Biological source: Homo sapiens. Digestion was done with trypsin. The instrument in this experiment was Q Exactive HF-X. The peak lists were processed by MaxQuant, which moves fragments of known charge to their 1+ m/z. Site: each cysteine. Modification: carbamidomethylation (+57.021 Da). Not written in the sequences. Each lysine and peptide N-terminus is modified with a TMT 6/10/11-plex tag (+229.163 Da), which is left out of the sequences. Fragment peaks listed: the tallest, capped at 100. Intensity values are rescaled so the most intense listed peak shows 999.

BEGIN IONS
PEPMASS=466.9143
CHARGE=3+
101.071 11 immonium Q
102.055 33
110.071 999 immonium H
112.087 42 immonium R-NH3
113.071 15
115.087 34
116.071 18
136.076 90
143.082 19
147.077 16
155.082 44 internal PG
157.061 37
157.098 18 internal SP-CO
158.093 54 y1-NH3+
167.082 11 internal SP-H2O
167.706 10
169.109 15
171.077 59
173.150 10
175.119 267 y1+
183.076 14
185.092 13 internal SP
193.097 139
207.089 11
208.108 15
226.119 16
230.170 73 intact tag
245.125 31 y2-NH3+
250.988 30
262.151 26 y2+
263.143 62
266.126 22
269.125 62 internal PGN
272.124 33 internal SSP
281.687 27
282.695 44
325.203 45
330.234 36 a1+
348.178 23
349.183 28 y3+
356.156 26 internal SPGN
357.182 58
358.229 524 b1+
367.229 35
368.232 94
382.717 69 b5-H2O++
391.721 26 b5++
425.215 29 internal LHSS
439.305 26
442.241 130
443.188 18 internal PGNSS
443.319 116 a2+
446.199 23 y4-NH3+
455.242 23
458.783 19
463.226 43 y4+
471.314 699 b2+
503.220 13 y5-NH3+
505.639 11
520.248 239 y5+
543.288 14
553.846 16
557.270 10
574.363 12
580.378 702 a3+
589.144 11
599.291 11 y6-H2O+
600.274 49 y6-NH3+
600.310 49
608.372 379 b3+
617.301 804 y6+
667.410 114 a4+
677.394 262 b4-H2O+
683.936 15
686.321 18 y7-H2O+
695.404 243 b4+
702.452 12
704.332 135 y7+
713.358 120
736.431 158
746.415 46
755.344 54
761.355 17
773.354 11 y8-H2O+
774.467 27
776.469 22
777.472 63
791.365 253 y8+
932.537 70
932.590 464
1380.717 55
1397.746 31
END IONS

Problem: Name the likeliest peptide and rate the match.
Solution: QLHSSPGNSSR, probability 0.99

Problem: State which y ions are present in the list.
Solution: y1, y2, y3, y4, y5, y6, y7 and y8.

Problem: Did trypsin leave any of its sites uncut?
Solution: Zero missed sites.